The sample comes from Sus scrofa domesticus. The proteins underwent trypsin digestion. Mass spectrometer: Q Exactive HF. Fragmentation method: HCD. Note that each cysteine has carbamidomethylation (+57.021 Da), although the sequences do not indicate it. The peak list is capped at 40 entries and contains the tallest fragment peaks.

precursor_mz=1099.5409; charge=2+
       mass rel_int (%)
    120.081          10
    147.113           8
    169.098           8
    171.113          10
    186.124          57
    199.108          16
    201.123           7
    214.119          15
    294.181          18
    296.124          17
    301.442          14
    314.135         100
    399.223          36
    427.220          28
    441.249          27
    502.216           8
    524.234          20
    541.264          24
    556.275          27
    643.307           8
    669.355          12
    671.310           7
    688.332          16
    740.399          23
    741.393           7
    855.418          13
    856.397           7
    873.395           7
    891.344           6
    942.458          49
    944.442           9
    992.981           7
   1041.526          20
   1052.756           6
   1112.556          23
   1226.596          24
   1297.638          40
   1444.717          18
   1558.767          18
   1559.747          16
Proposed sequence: NVPTDINFANAVSDALDFFK
Conf.: 99%
Alternative assignments: none
Modified residues: none
Chemical formula: C100H148N24O32
Calculated mass: 2197.0691 Da
Mass error: -0.9 ppm
Intensity explained: 80%
Backbone bonds with an ion: 16 of 19
Stretches of unproven order: N1-V2, T4-I6
Ion assignments: y1 147.113 | y2 294.181 | y3 441.249 | y4 556.275 | y5 669.355 | y6 740.399 | y7 855.418 | y8 942.458 | y9 1041.526 | y10 1112.556 | y11 1226.596 | y12 1297.638 | y13 1444.717 | y14 1558.767 | y17++ 944.442 | y18++ 992.981 | b2 214.119 | a2 186.124 | int AV 171.113 | int PT 199.108 | int PTD-H2O 296.124 | int PTD 314.135 | int PTDI 427.220 | int PTDIN 541.264 | int PTDINF 688.332 | immonium F 120.081